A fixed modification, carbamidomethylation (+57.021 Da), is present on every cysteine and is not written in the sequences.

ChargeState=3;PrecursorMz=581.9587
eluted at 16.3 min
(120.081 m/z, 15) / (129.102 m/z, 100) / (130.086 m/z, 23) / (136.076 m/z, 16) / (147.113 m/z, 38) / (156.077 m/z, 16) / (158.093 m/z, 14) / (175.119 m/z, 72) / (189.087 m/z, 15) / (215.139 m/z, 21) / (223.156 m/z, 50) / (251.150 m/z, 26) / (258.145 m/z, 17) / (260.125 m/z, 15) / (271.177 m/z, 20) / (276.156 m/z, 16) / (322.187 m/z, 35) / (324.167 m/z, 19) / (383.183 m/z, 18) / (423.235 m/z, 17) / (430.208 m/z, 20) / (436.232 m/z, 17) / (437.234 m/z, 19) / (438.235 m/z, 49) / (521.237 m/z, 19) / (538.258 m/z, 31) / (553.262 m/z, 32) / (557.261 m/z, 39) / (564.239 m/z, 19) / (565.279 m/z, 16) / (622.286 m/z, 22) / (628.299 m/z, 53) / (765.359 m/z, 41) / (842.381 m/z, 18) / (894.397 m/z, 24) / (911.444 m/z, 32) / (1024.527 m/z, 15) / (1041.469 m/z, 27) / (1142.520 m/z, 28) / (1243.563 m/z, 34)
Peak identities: 120.08 -> immonium F, 158.09 -> y1-NH3+, 175.12 -> y1+, 260.13 -> int TGT, 383.18 -> y6++, 521.24 -> y8++, 557.26 -> y4+, 622.29 -> y10++, 628.30 -> y5+, 765.36 -> y6+, 894.40 -> y7+, 1041.47 -> y8+, 1142.52 -> y9+, 1243.56 -> y10+
Best hit: KTGTITTFEHAHNMR
Estimated confidence: almost certain
Other contenders: none found
Formula: C74H118N24O23S; Bonds covered: 8 of 14; From protein: Elongation factor 2 (EEF2, P13639); Protein's organism: Homo sapiens; Measured neutral mass: 1742.854 Da; Order not shown by the fragments: K1-I5, H12-M14

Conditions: Source species: Homo sapiens. Conditions of this sample: clinical group: histologically normal; time: adult; material: monocytes; extract: basic reversed-phase peptide fractionation; method: basic reversed-phase fractionation, LTQ Orbitrap Elite; fraction: 06. Fragment ions were generated by HCD.